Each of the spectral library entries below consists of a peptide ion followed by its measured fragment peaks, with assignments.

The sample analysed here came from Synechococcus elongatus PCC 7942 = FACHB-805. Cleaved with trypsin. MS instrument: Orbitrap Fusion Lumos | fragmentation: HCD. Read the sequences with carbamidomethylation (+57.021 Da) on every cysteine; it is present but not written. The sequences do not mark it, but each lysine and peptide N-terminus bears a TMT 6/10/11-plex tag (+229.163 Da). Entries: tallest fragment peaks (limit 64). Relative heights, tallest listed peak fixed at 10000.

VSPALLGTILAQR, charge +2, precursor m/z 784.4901
112.087  487 imm. R-NH3
120.081  778
144.102  542
173.150  463
175.119  2688 y(1)
175.156  370
176.160  543
186.153  391
188.160  710
230.170  10000 tag ion
259.129  434
286.151  529 y(2)-NH3
301.244  2226 a(1)
315.260  1116
329.239  2912 b(1)
331.219  384
343.255  2026
345.197  419
359.213  842
376.276  698
377.239  437
416.250  742
416.273  2001 b(2)
430.287  455
441.213  747
442.323  476
444.302  699
456.339  775
458.281  723
472.297  708
473.329  844
543.371  579
557.349  1711
571.365  1299
584.364  516 b(4)
642.351  708
642.440  437
669.451  395 a(5)
670.350  1923
670.434  2521
684.474  462
697.445  729 b(5)
758.452  683 y(7)
761.444  566
775.493  365
775.986  426
821.483  412
871.536  658 y(8)
968.598  543 b(8)
984.621  392 y(9)
1051.599  390
1110.538  400
1150.665  802
1152.709  1671 y(11)
1223.620  467
1239.741  2348 y(12)
1336.743  488
1338.819  469
1407.777  622
1408.777  1727
1409.865  1863
1410.872  2459
1411.816  982
1412.881  1009
Est. probability: 0.99

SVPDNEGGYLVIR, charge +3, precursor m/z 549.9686
110.071  1249
115.087  464
116.071  642
120.081  1613
136.076  10000 imm. Y
158.092  505 y(1)-NH3
159.113  579
169.098  448
173.128  735
175.119  3687 y(1)
185.165  1024 int. LV-CO
187.108  478
193.097  662
201.123  544
207.124  450
209.092  759
213.087  731 int. PD
213.160  575 int. LV
230.170  2316 tag ion
231.149  476
233.129  562
235.119  547
235.145  602
245.114  619
248.181  518
249.160  452
259.145  489
271.177  1007 y(2)-NH3
278.114  722 int. GGY
280.166  535
288.203  1472 y(2)
317.203  1857 b(1)
327.131  777 int. PDN
334.176  465 int. GYL
363.203  443
376.276  2338
377.183  1351
387.272  2568 y(3)
391.197  589 int. GGYL
398.260  429 b(2)-H2O
415.267  861
416.271  8838 b(2)
439.146  574
475.345  1218
478.204  431
500.356  3652 y(4)
590.372  2639
628.350  4473 b(4)
663.419  1530 y(5)
673.372  463
714.399  439 a(5)
720.441  2484 y(6)
724.380  450 b(5)-H2O
742.394  2208 b(5)
744.412  1152
777.462  6108 y(7)
790.487  487
810.455  609
857.493  577
888.491  429 y(8)-H2O
906.505  897 y(8)
928.529  875
968.450  627 b(8)-NH3
985.481  829 b(8)
Est. probability: 0.99

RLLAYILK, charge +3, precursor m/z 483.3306
110.071  685
112.087  715 imm. R-NH3
120.081  1725
136.076  6202 imm. Y
158.092  534
175.119  2465
186.088  589
193.639  681 b(1)(2+)
218.150  1070
222.157  423
230.170  4379 tag ion
236.184  994
249.160  492
249.689  671
250.182  542 b(2)(2+)
292.726  975
306.724  683 b(3)(2+)
328.245  2342
331.235  523
341.194  555
342.242  1457 b(4)(2+)
343.256  491
369.245  556
376.276  6338 y(1)
377.239  995
386.273  461 b(1)
409.776  4384
423.201  447
423.749  658
423.773  3934 b(5)(2+)
438.247  464
450.776  700
451.255  421
451.758  4570
454.337  431
455.318  2122
466.318  1666
480.316  1952 b(6)(2+)
488.359  476
489.360  10000 y(2)
490.325  624
545.863  629
565.319  609
595.413  1614 b(3)-NH3
602.444  3454 y(3)
609.912  533
645.428  2882
645.931  5162
666.451  3248 b(4)-NH3
677.384  523
683.477  1258 b(4)
765.506  1314 y(4)
807.436  586
808.446  934
810.461  658
811.448  513
818.544  1149 a(5)
829.513  1471 b(5)-NH3
836.549  459 y(5)
846.540  2572 b(5)
931.632  889 a(6)
959.624  1047 b(6)
1044.716  474
1133.733  511
Est. probability: 0.99

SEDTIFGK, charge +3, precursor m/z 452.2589
110.071  144
120.081  10000 imm. F
120.084  167
136.076  128
171.077  122
173.150  151
175.119  322
176.160  133
177.102  217 int. FG-CO
187.144  130
205.097  176 int. FG
230.171  1549 tag ion
289.208  130 a(1)
290.687  362 y(3)(2+)
308.661  236
317.203  539 b(1)
322.658  108
331.172  255
365.203  131
376.276  1392 y(1)
418.251  225 a(2)
432.295  210
433.298  9116 y(2)
446.245  988 b(2)
463.271  193
489.287  363
543.263  147 b(3)-H2O
543.334  187
560.269  134
561.272  7856 b(3)
579.363  126
580.366  7285 y(3)
614.371  207
618.293  934
618.331  267
634.325  1707 a(4)
644.309  1779 b(4)-H2O
661.321  121
662.320  6758 b(4)
693.450  132 y(4)
703.382  194
731.376  144
747.409  859 a(5)
757.392  222 b(5)-H2O
775.404  1161 b(5)
Est. probability: 0.99

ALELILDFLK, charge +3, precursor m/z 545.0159
120.081  4700 imm. F
173.150  128
199.181  284 int. LI-CO
201.123  230 int. LD-CO
227.176  160 int. LI
229.119  735 int. LD
230.171  1268 tag ion
233.165  494
235.108  1014 int. DF-CO
245.184  104 y(2)(2+)
263.103  240 int. DF
272.171  138
273.212  207 a(1)
301.208  726 b(1)
328.713  102
330.182  101
330.271  108
331.255  103
342.202  292 int. ILD
375.272  211
376.187  181 int. LDF
376.276  6934 y(1)
386.296  166 a(2)
414.292  1079 b(2)
488.357  153
489.360  4944 y(2)
515.339  596 a(3)
542.327  265
543.334  7251 b(3)
628.424  981 a(4)
635.427  152
636.429  2847 y(3)
655.415  368
656.419  10000 b(4)
733.444  215 y(4)-H2O
741.507  473 a(5)
750.448  142
751.455  3662 y(4)
768.504  145
769.502  4302 b(5)
846.530  162 y(5)-H2O
864.539  1311 y(5)
882.586  327 b(6)
997.613  1815 b(7)
Est. probability: 0.99

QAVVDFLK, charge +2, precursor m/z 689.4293
120.081  265 imm. F
155.126  246
171.113  332 int. AV
173.150  892
175.157  421
176.160  656
186.154  753
188.160  576
229.166  559
230.171  10000 tag ion
247.197  745
248.181  328
313.244  289
330.234  3075 a(1)
330.272  324
345.199  593
357.226  442
358.229  5981 b(1)
362.171  257 int. VDF
375.272  298
376.276  4857 y(1)
385.208  283 int. AVVD
401.271  1141 a(2)
422.261  302
428.266  289
429.267  5831 b(2)
448.243  295
476.238  2555
489.360  2101 y(2)
500.340  1068 a(3)
527.331  443
528.335  4747 b(3)
547.311  1705
574.323  291
575.307  3949
627.403  2344 b(4)
635.426  372
636.429  4451 y(3)
660.392  450
680.421  424 p-H2O(2+)
680.916  1094 p-NH3(2+)
741.428  279
742.430  5791 b(5)
750.947  232
751.456  3281 y(4)
849.523  362
850.522  3585 y(5)
861.503  456 a(6)
888.501  310
889.499  2473 b(6)
927.608  364
949.592  2114 y(6)
1002.584  1498 b(7)
1019.625  494
1020.631  3087 y(7)
1022.625  333
1131.657  334
1148.691  1224
1202.712  389
1203.702  407
1205.712  512
1219.724  1661
1220.726  5999
1222.735  5710
Est. probability: 0.99